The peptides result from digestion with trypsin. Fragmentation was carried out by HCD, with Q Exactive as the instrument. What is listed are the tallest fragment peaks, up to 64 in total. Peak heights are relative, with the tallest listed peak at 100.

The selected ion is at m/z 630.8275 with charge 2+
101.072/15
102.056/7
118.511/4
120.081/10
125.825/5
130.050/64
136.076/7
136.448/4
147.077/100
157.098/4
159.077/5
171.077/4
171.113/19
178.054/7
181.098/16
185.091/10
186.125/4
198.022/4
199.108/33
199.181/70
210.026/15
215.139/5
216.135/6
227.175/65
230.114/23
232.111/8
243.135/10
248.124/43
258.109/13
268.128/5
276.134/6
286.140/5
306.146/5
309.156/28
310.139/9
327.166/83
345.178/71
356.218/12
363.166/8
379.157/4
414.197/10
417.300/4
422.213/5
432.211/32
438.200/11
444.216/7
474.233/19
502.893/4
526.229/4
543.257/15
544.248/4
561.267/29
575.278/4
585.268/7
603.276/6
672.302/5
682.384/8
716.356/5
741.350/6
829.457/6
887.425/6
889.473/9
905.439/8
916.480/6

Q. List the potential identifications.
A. ILEPTQFSPTQ (confident)

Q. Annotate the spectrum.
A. {"101.072": "imm(Q)", "102.056": "imm(E)", "120.081": "imm(F)", "130.050": "y1-NH3", "147.077": "y1", "157.098": "internal SP-CO", "171.113": "internal PT-CO", "181.098": "internal PT-H2O", "185.091": "internal SP", "199.108": "internal PT", "199.181": "a2", "215.139": "internal LE-CO", "227.175": "b2", "230.114": "y2-H2O", "243.135": "internal LE", "248.124": "y2", "268.128": "internal SPT-H2O", "276.134": "internal QF", "286.140": "internal SPT", "327.166": "y3-H2O", "345.178": "y3", "356.218": "b3", "363.166": "internal QFS", "414.197": "y4-H2O", "432.211": "y4", "474.233": "internal PTQF", "561.267": "y5-H2O", "682.384": "b6", "829.457": "b7", "887.425": "y8-H2O", "905.439": "y8", "916.480": "b8"}